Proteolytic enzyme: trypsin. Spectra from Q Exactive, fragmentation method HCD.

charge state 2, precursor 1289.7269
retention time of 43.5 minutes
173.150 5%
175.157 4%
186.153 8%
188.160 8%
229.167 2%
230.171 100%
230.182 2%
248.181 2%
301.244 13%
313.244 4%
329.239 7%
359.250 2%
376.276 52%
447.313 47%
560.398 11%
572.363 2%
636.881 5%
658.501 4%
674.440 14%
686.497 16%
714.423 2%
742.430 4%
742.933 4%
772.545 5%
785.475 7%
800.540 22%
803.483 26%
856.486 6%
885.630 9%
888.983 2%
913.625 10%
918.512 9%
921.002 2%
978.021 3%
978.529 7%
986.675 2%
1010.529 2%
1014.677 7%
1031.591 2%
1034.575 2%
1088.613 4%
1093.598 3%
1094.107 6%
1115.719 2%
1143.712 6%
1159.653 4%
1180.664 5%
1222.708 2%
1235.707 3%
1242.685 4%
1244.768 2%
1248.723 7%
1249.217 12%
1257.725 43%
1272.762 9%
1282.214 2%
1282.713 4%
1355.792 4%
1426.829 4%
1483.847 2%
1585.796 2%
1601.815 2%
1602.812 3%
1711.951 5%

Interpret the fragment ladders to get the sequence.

The 2+ precursor at m/z 1289.7269 corresponds to a neutral mass of 2577.439 Da.

y ladder, read from the C-terminal end, beginning with water plus a proton (19.018):
y1 376.276: +357.258 = K(+229.16)
y2 447.313: +71.037 = A
y3 560.398: +113.085 = L/I
y4 674.440: +114.042 = N
y5 803.483: +129.043 = E
y6 918.512: +115.029 = D
y7 1031.591: +113.079 = L/I
y8 1088.613: +57.022 = G
y9 1159.653: +71.040 = A
Subtracting the last y ion from MH+: 1418.79 = a gap that this step does not resolve

b series, N-terminal residue first, counted from a proton (1.007):
b1 329.239: +328.232 = V with the terminal +229.16
b2 686.497: +357.258 = K(+229.16)
b3 800.540: +114.043 = N
b4 913.625: +113.085 = L/I
b5 1014.677: +101.052 = T
b6 1143.712: +129.035 = E
b7 1272.762: +129.050 = E

Across the two ladders, b 1272.762 to the complement of y 1159.653: 147.04 = M(+15.99)

matched_peptide = [+229.1629]-VK[+229.1629]NLTEEM[+15.9949]AGLDENIAK[+229.1629]; calculated_mass = 2577.429 Da. The ladders do not distinguish L from I.

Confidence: very high
Ions assigned: 230.171 = cleaved tag, 301.244 = a1, 329.239 = b1, 359.250 = y1-17, 376.276 = y1, 447.313 = y2, 560.398 = y3, 658.501 = a2, 674.440 = y4, 686.497 = b2, 772.545 = a3, 785.475 = y5-18, 800.540 = b3, 803.483 = y5, 885.630 = a4, 913.625 = b4, 918.512 = y6, 986.675 = a5, 1014.677 = b5, 1031.591 = y7, 1088.613 = y8, 1115.719 = a6, 1143.712 = b6, 1159.653 = y9, 1242.685 = y10-64, 1244.768 = a7, 1257.725 = prec-64^2+, 1272.762 = b7, 1355.792 = b8-64, 1426.829 = b9-64, 1483.847 = b10-64, 1601.815 = y13-64